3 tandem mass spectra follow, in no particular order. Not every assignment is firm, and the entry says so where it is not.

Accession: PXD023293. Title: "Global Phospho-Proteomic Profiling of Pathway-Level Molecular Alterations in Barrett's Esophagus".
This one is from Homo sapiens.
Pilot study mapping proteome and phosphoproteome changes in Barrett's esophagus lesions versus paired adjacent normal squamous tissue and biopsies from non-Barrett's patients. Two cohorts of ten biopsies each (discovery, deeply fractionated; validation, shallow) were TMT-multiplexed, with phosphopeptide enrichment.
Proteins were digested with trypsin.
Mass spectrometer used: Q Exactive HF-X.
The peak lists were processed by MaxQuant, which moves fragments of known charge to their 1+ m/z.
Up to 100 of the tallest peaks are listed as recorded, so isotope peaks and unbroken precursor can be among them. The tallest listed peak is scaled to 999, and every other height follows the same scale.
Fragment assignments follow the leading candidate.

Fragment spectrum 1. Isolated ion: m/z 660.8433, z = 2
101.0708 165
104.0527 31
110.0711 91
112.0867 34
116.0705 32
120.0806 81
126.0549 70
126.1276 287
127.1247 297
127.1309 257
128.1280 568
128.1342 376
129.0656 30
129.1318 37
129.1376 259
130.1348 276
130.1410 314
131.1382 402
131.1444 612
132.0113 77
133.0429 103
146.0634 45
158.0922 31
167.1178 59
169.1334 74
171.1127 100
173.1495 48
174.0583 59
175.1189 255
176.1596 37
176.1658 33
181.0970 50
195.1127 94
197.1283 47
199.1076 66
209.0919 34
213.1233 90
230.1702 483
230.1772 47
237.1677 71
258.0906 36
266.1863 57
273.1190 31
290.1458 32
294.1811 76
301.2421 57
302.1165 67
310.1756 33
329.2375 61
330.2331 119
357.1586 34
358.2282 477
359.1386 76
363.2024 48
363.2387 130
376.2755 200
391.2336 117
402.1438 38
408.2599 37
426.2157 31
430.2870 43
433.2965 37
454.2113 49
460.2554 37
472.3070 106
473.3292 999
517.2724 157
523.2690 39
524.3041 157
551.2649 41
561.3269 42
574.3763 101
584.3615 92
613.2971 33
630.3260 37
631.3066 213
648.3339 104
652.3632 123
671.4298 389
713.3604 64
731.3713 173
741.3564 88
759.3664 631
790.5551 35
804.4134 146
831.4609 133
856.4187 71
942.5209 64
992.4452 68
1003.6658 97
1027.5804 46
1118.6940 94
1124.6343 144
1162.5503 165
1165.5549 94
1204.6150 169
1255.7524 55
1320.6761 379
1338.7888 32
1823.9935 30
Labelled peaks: y1 +R (175.1189) | y2 +D (290.1458) | y4 +LN (517.2724) | y8 (992.4452) | b1 +(+229.16)-V (329.2375) | b2 +T (430.2870) | b3 +M (561.3269) | b5 +QN(+0.98) (804.4134) | y1-NH3 (158.0922) | y2-NH3 (273.1190) | a1 (301.2421) | p (1320.6761) | imm(Q) (101.0708) | imm(M) (104.0527) | imm(R-NH3) (112.0867) | intact tag (230.1702) | reporter ion (126.1276) | reporter ion (127.1247) | reporter ion (127.1309) | reporter ion (128.1280) | reporter ion (128.1342) | reporter ion (129.1318) | reporter ion (129.1376) | reporter ion (130.1348) | reporter ion (130.1410) | reporter ion (131.1382) | reporter ion (131.1444)
Putative IDs:
* (+229.16)-VTMQN(+0.98)LNDR 60%
* (+229.16)-VTMQ(+0.98)NLNDR 25%
Same sequence; the site is what is uncertain.

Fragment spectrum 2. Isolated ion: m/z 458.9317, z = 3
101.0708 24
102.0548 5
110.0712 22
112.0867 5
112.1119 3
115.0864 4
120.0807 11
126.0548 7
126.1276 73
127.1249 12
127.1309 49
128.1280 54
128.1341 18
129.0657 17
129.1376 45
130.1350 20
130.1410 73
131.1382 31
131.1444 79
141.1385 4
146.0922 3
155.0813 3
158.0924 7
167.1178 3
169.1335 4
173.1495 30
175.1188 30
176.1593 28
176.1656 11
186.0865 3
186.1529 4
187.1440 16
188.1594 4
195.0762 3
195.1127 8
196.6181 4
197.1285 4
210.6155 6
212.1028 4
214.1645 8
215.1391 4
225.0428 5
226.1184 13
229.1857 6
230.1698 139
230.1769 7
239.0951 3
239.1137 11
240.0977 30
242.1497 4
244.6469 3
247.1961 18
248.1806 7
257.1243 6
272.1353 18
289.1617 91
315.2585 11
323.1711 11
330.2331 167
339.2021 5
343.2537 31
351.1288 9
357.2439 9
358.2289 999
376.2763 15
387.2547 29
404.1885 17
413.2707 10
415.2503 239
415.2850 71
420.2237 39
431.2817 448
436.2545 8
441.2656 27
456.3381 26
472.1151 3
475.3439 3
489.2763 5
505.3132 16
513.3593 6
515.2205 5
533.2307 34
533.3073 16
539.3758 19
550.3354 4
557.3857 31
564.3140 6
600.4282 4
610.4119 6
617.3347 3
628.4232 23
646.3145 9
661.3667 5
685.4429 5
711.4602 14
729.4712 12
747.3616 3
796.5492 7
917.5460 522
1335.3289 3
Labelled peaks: y1 +R (175.1188) | y2 +N (289.1617) | y3 +N(+0.98) (404.1885) | y4 +E (533.2307) | y5 +I (646.3145) | y6 +T (747.3616) | b1 +(+229.16)-I (343.2537) | b2 +L (456.3381) | b3 +T (557.3857) | b4 +A (628.4232) | b5 +T (729.4712) | y1-NH3 (158.0924) | y2-NH3 (272.1353) | y4-H2O (515.2205) | b3-H2O (539.3758) | b4-H2O (610.4119) | b5-H2O (711.4602) | a1 (315.2585) | a4 (600.4282) | imm(E) (102.0548) | imm(R-NH3) (112.0867) | intact tag (230.1698) | reporter ion (126.1276) | reporter ion (127.1249) | reporter ion (127.1309) | reporter ion (128.1280) | reporter ion (128.1341) | reporter ion (129.1376) | reporter ion (130.1350) | reporter ion (130.1410) | reporter ion (131.1382) | reporter ion (131.1444)
Putative IDs:
* (+229.16)-ILTATIEN(+0.98)NR 90%
Modified residues: a TMT 6/10/11-plex tag on the N-terminus and deamidation on N8
Molecular formula: C56[13C]4H104N15[15N]O20
Protein match: Keratin, type I cytoskeletal 13 (KRT13, P13646)
Organism: Homo sapiens

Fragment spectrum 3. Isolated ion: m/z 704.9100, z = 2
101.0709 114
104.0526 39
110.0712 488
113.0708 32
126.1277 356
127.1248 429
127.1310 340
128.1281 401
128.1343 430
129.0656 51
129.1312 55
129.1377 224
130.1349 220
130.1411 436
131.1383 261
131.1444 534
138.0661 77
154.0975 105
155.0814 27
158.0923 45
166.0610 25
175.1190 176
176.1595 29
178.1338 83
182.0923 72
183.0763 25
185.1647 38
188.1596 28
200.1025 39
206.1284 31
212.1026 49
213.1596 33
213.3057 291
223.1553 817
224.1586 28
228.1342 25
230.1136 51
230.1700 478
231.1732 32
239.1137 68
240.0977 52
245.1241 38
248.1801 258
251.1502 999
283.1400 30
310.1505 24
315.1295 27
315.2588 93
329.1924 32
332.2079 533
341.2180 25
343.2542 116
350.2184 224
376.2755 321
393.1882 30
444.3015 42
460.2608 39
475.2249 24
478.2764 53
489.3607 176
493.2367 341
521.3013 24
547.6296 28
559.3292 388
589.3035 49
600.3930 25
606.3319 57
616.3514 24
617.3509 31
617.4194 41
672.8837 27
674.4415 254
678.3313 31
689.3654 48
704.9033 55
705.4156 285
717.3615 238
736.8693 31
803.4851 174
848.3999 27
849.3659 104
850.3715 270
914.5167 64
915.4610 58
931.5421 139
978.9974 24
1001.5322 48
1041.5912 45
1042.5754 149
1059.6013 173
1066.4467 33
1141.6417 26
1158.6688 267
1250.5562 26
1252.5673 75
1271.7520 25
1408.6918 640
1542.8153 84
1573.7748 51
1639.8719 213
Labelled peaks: y1 +K(+229.16) (376.2755) | y2 +L (489.3607) | y3 +Q (617.4194) | y4 +G (674.4415) | y5 +E (803.4851) | y6 +Q (931.5421) | y7 +Q (1059.6013) | y8 +V (1158.6688) | y9 +L (1271.7520) | b2 +HL (251.1502) | b3 +V (350.2184) | b4 +Q (478.2764) | b5 +Q (606.3319) | y3-NH3 (600.3930) | y6-NH3 (914.5167) | y7-H2O (1041.5912) | y7-NH3 (1042.5754) | y7-H2O²⁺ (521.3013) | y8-NH3 (1141.6417) | b3-H2O (332.2079) | b5-NH3 (589.3035) | b6-H2O (717.3615) | a2 (223.1553) | internal-LV-CO (185.1647) | internal-LV (213.1596) | internal-VQ (228.1342) | internal-QEG (315.1295) | internal-LVQ (341.2180) | imm(Q) (101.0709) | imm(H) (110.0712) | intact tag (230.1700) | reporter ion (126.1277) | reporter ion (127.1248) | reporter ion (127.1310) | reporter ion (128.1281) | reporter ion (128.1343) | reporter ion (129.1312) | reporter ion (129.1377) | reporter ion (130.1349) | reporter ion (130.1411) | reporter ion (131.1383) | reporter ion (131.1444) | a2 13C (224.1586) | intact tag 13C (231.1732)
Putative IDs:
* HLVQQEGQLK(+229.16) 99%
Modified residues: a TMT 6/10/11-plex tag on K10
Molecular formula: C59[13C]4H106N17[15N]O18
Protein match: Involucrin (IVL, P07476)
Organism: Homo sapiens